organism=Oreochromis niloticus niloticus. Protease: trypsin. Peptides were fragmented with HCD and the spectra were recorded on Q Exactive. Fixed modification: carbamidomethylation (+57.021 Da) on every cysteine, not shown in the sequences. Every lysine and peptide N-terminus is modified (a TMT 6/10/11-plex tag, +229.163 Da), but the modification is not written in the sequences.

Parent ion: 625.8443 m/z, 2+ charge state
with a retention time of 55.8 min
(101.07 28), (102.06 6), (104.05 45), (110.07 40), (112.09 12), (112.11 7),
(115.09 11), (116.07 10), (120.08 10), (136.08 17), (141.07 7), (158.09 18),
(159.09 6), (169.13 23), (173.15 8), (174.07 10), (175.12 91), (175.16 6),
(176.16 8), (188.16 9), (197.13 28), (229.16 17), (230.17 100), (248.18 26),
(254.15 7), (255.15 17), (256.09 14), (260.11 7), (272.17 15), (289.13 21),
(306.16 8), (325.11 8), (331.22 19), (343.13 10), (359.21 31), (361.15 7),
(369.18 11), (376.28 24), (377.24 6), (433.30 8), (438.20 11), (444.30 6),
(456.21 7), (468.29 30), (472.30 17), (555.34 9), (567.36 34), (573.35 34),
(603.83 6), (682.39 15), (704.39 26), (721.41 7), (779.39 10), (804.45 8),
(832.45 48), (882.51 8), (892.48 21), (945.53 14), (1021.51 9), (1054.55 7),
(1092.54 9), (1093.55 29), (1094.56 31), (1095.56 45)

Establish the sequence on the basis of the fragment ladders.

The uncharged mass of the precursor at m/z 625.8443 (2+) is 1249.674 Da.

From the C-terminus, the y series, with water plus one proton (19.018) as its origin:
y1 175.12: +156.10 = R
y2 306.16: +131.04 = M
y? 779.39: +473.23 = residues left unassigned
y? 892.48: +113.09 = L/I
Step from the final y ion to the whole peptide (MH+): 358.20 = E with the terminal +229.16

b-ion series, N-terminus onward, starting at 1.007 (a proton):
b1 359.21: +358.20 = E with the terminal +229.16
b2 472.30: +113.09 = L/I
b3 573.35: +101.05 = T
b4 704.39: +131.04 = M
b5 832.45: +128.06 = Q
b6 945.53: +113.08 = L/I
Going from the last b ion to the whole peptide (MH+ minus water): 287.14 = perhaps M + R, or T + W (order unknown)

Match = ELTMQIMR, mass (calc.) = 1249.673 Da. These steps cannot tell L from I.

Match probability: 99%
Identified fragments: whole tag = 230.17; y(1) = 175.12; b(5) = 832.45; imm. M = 104.05; b(3) = 573.35; b(1) = 359.21; imm. Q = 101.07; b(4) = 704.39; y(7) = 892.48; y(2)-NH3 = 289.13; a(1) = 331.22; y(1)-NH3 = 158.09; b(2) = 472.30; b(6) = 945.53; imm. R-NH3 = 112.09; y(6) = 779.39; b(3)-H2O = 555.34; a(5) = 804.45; y(2) = 306.16; int TMQ = 361.15; imm. E = 102.06; a(2) = 444.30